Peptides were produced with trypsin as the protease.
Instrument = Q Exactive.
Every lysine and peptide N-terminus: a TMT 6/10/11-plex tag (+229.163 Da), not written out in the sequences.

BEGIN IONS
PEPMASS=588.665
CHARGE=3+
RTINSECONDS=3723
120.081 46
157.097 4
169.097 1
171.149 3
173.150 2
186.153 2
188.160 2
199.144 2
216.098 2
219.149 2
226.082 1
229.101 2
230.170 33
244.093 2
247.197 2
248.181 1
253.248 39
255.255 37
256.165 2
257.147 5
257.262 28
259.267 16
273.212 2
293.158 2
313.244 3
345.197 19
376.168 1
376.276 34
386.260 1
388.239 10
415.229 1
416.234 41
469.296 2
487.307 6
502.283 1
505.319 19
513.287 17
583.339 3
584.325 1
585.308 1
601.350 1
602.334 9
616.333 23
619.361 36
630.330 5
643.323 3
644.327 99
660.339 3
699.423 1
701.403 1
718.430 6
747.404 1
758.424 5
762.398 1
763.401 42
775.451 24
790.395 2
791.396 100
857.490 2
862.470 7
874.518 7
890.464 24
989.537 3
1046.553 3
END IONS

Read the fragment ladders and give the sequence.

The precursor appears at m/z 588.665 with charge 3+; its neutral mass is 1762.973 Da.

y series read C-terminus first; origin at water plus a proton (19.018):
y1 376.276: +357.258 = K(+229.16)
y2 505.319: +129.043 = E
y3 619.361: +114.042 = N
y4 718.430: +99.069 = V
y5 775.451: +57.021 = G
y6 874.518: +99.067 = V
Final y -> MH+: 889.46 = an open gap

The b-ion series, read from the N-terminus, with a start of 1.007 (one proton):
b1 345.197: +344.190 = D with the terminal +229.16
b2 416.234: +71.037 = A
b3 513.287: +97.053 = P
b4 644.327: +131.040 = M
b5 791.396: +147.069 = F
b6 890.464: +99.068 = V
b7 989.537: +99.073 = V
b8 1046.553: +57.016 = G

The peptide in the match is DAPMFVVGVNEK, at 1762.969 Da by calculation.

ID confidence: 99%
Fragment ions:
b5 791.396
b4 644.327
imm F 120.081
a5 763.401
b2 416.234
y3 619.361
y1 376.276
whole tag 230.170
b6 890.464
y5 775.451
a4 616.333
b1 345.197
y2 505.319
b3 513.287
a2 388.239
y3-NH3 602.334
a6 862.470
y6 874.518
y4 718.430
y2-H2O 487.307
y5-NH3 758.424
internal VG 157.097
b8 1046.553
internal VV-CO 171.149
b7 989.537
internal VV 199.144
internal VVG 256.165
y6-NH3 857.490
internal NE 244.093
internal PM 229.101
internal NE-CO 216.098
y4-NH3 701.403
internal NE-H2O 226.082
internal PMF 376.168
y3-H2O 601.350
internal AP 169.097